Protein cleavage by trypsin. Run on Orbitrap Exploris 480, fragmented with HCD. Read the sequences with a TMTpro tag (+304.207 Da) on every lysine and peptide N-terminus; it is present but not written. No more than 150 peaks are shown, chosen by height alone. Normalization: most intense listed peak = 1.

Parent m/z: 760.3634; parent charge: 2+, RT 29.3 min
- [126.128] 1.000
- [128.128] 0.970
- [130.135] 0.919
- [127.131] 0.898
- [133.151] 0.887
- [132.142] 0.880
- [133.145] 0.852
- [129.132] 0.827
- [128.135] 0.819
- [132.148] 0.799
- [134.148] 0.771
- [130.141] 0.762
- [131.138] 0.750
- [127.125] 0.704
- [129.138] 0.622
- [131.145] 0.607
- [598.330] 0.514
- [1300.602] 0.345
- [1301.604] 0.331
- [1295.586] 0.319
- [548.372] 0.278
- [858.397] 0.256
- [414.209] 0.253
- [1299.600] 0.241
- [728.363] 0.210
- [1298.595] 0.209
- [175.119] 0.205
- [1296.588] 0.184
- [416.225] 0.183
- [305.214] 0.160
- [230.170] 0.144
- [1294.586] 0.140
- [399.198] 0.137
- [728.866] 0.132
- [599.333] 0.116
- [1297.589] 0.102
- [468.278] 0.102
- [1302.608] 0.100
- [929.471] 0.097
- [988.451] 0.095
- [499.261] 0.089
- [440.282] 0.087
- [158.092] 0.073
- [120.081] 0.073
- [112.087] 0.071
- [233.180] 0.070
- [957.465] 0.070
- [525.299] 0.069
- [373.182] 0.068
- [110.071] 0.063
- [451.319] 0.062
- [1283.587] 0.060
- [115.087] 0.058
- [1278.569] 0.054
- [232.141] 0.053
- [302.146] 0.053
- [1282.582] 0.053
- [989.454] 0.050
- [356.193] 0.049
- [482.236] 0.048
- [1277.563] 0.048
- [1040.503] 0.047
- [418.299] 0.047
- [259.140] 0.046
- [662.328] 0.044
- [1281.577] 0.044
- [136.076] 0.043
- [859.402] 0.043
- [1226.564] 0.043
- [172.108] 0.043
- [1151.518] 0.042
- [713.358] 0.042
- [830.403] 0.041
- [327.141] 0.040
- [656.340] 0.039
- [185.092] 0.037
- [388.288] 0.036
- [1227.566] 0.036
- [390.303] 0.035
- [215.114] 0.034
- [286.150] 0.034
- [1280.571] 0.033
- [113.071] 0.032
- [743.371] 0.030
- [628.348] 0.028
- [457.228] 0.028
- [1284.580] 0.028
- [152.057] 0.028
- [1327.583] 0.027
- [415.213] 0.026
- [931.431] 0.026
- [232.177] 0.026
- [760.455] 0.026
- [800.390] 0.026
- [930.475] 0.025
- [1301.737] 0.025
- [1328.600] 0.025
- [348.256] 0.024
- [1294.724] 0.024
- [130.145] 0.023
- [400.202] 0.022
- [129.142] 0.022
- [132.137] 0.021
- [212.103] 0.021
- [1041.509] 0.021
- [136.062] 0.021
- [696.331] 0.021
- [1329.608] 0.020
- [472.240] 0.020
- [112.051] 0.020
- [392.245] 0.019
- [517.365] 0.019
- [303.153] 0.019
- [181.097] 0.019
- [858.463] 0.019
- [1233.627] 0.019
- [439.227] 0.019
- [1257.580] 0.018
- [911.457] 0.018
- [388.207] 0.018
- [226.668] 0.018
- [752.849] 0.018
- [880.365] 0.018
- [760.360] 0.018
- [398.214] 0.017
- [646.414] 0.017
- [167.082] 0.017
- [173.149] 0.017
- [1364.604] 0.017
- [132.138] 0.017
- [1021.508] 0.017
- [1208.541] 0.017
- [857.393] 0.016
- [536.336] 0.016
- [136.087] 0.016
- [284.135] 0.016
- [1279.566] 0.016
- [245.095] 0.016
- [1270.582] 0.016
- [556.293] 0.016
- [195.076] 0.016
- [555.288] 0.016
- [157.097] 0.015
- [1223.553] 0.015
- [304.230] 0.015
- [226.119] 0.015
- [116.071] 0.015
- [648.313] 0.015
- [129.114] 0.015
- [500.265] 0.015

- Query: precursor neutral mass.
  Take the m/z, subtract 1.00728, multiply what remains by 2, and you get 1518.712 Da.

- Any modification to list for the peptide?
  Yes, the peptide bears oxidation on M7.

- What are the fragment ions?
  y1 +R = 175.119, y2 +G = 232.141, y4 +PS = 416.225, y6 +VM(ox) = 662.328, b1 +Y = 468.278, b2 +G = 525.299, b3 +M = 656.340, b4 +S = 743.371, b5 +D = 858.397, b6 +V = 957.465, y1-NH3 = 158.092, y2-NH3 = 215.114, y3-NH3 = 302.146, y4-H2O = 398.214, y4-NH3 = 399.198, y5-CH4SO = 499.261, y6-CH4SO = 598.330, y7-CH4SO = 713.358, y8-CH4SO = 800.390, y9-CH4SO = 931.431, y10-CH4SO = 988.451, b7-CH4SO = 1040.503, b9-H2O = 1270.582, a1 = 440.282, a3 = 628.348, a5 = 830.403, a6 = 929.471, prec-CH4SO^2 = 728.363, prec^2 = 760.360, immonium R-NH3 = 112.087, immonium R = 129.114, immonium Y = 136.076, whole tag = 305.214, reporter = 126.128, reporter = 127.125, reporter = 127.131, reporter = 128.128, reporter = 128.135, reporter = 129.132, reporter = 129.138, reporter = 129.142, reporter = 130.135, reporter = 130.141, reporter = 130.145, reporter = 131.138, reporter = 131.145, reporter = 132.137, reporter = 132.138, reporter = 132.142, reporter = 132.148, reporter = 133.145, reporter = 133.151, reporter = 134.148, y4-NH3 isotope = 400.202, y5-CH4SO isotope = 500.265, y6-CH4SO isotope = 599.333, prec-CH4SO^2 isotope = 728.866, b5 isotope = 859.402, a6 isotope = 930.475, y10-CH4SO isotope = 989.454, b7-CH4SO isotope = 1041.509

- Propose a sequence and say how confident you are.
  YGMSDVM(ox)PSGR
P(correct): 99%